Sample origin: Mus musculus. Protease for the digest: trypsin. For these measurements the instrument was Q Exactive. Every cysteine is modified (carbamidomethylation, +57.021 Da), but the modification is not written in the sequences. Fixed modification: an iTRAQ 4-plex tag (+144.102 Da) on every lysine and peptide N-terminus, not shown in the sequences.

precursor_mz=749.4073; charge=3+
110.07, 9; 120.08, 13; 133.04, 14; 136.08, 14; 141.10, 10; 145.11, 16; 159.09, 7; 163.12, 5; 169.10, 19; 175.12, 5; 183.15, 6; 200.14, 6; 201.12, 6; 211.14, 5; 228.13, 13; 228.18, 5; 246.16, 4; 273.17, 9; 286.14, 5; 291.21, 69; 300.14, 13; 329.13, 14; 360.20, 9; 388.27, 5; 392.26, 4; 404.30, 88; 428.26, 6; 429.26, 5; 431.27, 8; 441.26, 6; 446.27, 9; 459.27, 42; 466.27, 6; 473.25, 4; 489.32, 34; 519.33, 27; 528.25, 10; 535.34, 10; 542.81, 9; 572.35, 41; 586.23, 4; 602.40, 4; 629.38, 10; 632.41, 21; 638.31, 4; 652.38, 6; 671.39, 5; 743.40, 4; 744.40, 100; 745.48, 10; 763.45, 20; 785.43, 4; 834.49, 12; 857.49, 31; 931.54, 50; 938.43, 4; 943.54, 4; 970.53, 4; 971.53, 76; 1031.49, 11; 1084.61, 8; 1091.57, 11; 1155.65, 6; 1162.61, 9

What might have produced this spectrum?
* QSVIGDINIACPAMLDLK [0.99]

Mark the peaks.
133.04 is Imm-C(cam) | 141.10 is internal PA-CO | 145.11 is whole tag | 169.10 is internal PA | 200.14 is internal IN-CO | 228.13 is internal IN | 273.17 is b1 | 286.14 is internal IGD | 291.21 is y1 | 300.14 is internal PAM | 329.13 is internal ACP | 360.20 is b2 | 404.30 is y2 | 431.27 is a3 | 441.26 is b3-H2O | 459.27 is b3 | 466.27 is y7^2+ | 519.33 is y3 | 528.25 is internal PAMLD | 572.35 is b4 | 629.38 is b5 | 632.41 is y4 | 743.40 is parent-H2O^3+ | 744.40 is b6 | 763.45 is y5 | 834.49 is y6 | 857.49 is b7 | 931.54 is y7 | 943.54 is a8 | 971.53 is b8 | 1084.61 is b9 | 1091.57 is y8 | 1155.65 is b10 | 1162.61 is y9

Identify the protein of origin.
Acyl-CoA-binding domain-containing protein 7 (Acbd7, Q9D258), residues 35 to 52.

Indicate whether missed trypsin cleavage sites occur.
Zero.

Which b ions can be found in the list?
b1, b2, b3, b4, b5, b6, b7, b8, b9 and b10.